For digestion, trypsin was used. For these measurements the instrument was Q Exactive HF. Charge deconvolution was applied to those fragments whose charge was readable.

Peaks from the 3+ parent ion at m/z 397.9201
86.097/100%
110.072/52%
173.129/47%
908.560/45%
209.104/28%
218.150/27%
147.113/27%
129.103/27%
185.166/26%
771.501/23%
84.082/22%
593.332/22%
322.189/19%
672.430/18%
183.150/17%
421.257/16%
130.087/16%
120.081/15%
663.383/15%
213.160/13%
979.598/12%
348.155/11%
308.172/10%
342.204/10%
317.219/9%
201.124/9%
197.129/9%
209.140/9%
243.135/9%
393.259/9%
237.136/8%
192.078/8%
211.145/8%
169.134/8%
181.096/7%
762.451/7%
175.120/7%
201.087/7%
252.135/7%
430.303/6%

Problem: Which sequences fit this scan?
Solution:
* VLAHVIELVAK (confidence 99%)

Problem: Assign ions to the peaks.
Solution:
86.097 Imm-L/I
110.072 Imm-H
908.560 y8
209.104 internal AH
218.150 y2
147.113 y1
129.103 y1-H2O
185.166 a2
771.501 y7
84.082 Imm-K-NH3
322.189 internal LAH
672.430 y6
421.257 b4
130.087 y1-NH3
213.160 b2
979.598 y9
308.172 internal AHV
342.204 internal VIE
317.219 y3
201.124 y2-NH3
209.140 internal HV-CO
243.135 internal IE
393.259 a4
237.136 internal HV
762.451 b7
430.303 y4

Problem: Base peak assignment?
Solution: At m/z 86.097: Imm-L/I, corresponding to the immonium ion of leucine or isoleucine.

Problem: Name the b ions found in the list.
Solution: b2, b4 and b7.